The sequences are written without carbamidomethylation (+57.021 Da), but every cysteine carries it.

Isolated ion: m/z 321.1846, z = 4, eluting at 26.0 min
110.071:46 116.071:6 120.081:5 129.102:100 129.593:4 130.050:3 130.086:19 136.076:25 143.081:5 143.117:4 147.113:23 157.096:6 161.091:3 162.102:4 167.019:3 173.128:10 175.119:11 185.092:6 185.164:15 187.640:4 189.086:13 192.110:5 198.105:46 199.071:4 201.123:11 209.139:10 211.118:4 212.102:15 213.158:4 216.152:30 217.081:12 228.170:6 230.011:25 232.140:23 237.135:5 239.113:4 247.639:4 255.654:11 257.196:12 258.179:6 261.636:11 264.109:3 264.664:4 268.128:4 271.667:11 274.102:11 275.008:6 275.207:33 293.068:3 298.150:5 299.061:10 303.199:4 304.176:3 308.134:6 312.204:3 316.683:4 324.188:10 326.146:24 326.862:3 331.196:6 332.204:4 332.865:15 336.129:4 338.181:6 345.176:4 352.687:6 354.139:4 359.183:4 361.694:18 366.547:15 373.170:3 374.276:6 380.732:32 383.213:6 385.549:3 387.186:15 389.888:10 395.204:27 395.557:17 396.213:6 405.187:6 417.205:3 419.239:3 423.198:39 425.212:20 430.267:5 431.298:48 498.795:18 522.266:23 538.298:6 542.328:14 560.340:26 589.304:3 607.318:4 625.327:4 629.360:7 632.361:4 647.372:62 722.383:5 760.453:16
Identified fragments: y1-H2O (129.102), y6 (647.372), y4 (431.298), immonium H (110.071), b4 (423.198), y2 (275.207), y7++ (380.732), y4++ (216.152), a4 (395.204), y5 (560.340), STH internal (326.146), b5 (522.266), y1 (147.113), STHV internal (425.212), y1-NH3 (130.086), y9++ (498.795), b7++ (361.694), y11+++ (395.557), y7 (760.453), y10+++ (366.547), b4++ (212.102), y9+++ (332.865), LSEG internal (387.186), VL-CO internal (185.164), y5-H2O (542.328), ST internal (189.086), SE internal (217.081), y2-H2O (257.196), LS internal (201.123), SEG internal (274.102), b5++ (261.636), y5-H2O++ (271.667), LS-CO internal (173.128), HV-CO internal (209.139), y6++ (324.188), y6-H2O (629.360), b4-H2O (405.187), THV internal (338.181), y3 (374.276), VK internal (228.170), b2 (185.092), b7-H2O++ (352.687), a2 (157.096), STH-H2O internal (308.134), y2-NH3 (258.179), y8++ (430.267), b7 (722.383), HV internal (237.135), TH internal (239.113), b3-H2O (268.128), prec-H2O++++ (316.683), TH-CO internal (211.118), VL internal (213.158), SE-H2O internal (199.071), y2-NH3++ (129.593), y3++ (187.640), b8-H2O++ (417.205), ST-CO internal (161.091), SEGV internal (373.170)
Proposed peptides:
1) PSTHVLSEGVKK: firm
Mods: none | Calculated monoisotopic mass: 1280.7089 Da | Mass error: +0.3 ppm | Share of listed intensity explained: 76% | Bond coverage: 11 of 11 | Taxon: Homo sapiens | Residues the ladder does not order: none

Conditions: The specimen is from Homo sapiens. Fragmentation: HCD.